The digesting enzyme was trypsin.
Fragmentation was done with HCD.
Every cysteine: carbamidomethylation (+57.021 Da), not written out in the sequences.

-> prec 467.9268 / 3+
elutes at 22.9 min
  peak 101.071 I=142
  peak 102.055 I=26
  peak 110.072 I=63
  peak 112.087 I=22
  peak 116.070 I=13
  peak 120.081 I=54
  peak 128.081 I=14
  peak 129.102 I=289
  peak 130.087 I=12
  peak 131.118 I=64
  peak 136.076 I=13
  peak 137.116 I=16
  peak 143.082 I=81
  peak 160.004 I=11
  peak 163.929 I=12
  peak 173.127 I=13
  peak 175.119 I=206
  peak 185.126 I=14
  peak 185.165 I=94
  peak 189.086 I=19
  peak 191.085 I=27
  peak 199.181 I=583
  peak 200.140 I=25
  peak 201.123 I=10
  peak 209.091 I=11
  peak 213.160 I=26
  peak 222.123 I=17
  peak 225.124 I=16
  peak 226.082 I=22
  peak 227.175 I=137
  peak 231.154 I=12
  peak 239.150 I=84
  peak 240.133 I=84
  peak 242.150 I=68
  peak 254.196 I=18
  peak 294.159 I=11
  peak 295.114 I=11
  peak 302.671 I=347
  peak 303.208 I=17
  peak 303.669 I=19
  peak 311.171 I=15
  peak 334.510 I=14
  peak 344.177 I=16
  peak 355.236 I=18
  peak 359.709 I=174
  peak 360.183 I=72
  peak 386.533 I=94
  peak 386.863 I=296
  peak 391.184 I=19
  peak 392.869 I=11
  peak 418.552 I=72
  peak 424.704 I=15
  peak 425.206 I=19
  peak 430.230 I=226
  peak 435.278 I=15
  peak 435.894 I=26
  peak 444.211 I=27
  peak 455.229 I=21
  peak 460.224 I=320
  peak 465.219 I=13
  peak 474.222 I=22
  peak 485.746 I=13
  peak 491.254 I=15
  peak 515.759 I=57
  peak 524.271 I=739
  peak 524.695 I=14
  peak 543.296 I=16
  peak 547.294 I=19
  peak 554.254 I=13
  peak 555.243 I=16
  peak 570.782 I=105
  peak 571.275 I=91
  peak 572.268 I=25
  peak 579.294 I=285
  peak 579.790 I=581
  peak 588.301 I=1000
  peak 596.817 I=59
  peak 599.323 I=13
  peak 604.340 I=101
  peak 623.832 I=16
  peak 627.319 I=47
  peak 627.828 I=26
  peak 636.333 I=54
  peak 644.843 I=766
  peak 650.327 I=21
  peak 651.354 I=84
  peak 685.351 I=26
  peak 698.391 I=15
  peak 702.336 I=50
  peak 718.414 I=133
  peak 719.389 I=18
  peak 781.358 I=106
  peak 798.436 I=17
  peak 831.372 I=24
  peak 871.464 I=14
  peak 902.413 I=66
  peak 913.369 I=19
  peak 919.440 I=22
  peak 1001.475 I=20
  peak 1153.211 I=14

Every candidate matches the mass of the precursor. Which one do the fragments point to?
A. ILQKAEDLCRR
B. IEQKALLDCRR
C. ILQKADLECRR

Choose A, ILQKAEDLCRR. The counts of b and y ions that match are 14 for A, 4 for B and 10 for C.

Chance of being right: 99%
Fragment assignments: imm(Q) (101.07), imm(E) (102.06), imm(R-NH3) (112.09), y1 (175.12), a2 (199.18), internal KA (200.14), b2 (227.18), internal LQ (242.15), y4-NH3++ (294.16), y4++ (302.67), b3 (355.24), y5++ (360.18), y6++ (424.70), y10+++ (430.23), internal KAED (444.21), y7++ (460.22), y3-NH3 (474.22), y3 (491.25), y8-NH3++ (515.76), y8++ (524.27), y9-H2O++ (579.29), y9-NH3++ (579.79), y9++ (588.30), y4 (604.34), y10-NH3++ (636.33), y10++ (644.84), y5-NH3 (702.34), b7 (798.44), y6-NH3 (831.37), y7-NH3 (902.41), y7 (919.44)